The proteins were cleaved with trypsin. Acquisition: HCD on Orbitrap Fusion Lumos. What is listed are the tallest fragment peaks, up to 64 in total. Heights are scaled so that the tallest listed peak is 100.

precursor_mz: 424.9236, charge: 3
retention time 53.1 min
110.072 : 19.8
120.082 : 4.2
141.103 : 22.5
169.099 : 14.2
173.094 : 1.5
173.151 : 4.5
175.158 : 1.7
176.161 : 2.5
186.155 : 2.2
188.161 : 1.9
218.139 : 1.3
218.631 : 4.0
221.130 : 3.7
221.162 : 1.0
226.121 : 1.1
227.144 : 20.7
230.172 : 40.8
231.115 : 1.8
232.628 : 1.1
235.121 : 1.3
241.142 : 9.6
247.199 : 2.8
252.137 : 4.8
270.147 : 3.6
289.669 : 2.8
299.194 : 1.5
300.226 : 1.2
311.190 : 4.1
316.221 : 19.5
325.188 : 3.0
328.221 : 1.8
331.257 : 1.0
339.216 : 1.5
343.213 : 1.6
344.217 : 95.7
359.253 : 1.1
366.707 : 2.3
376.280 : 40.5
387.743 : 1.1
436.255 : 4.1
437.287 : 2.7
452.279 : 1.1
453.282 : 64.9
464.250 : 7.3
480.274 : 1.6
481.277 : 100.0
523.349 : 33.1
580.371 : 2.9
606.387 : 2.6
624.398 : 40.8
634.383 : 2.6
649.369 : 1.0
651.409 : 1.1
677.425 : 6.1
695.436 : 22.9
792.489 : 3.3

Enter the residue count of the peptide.
A total of 7 residues.

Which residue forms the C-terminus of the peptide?
Lysine, K.

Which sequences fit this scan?
[TMT6plex]-NHPATFK[TMT6plex]
Chance of being right: 0.99

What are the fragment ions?
y1 at 376.280, y2 at 523.349, y3 at 624.398, y4 at 695.436, y5 at 792.489, b1 at 344.217, b2 at 481.277, b2^2 at 241.142, b3^2 at 289.669, b4 at 649.369, b4^2 at 325.188, y1-NH3 at 359.253, y3-H2O at 606.387, y4-H2O at 677.425, y4-H2O^2 at 339.216, y5-H2O^2 at 387.743, b2-NH3 at 464.250, b2-NH3^2 at 232.628, b5-H2O^2 at 366.707, a1 at 316.221, a2 at 453.282, int PA-CO at 141.103, int PA at 169.099, int AT at 173.094, int HP at 235.121, int PAT-H2O at 252.137, int PAT at 270.147, immonium H at 110.072, immonium F at 120.082, whole tag at 230.172

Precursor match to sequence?
Error +7.7 ppm vs. calculated m/z 424.9203.

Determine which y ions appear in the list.
y1, y2, y3, y4 and y5.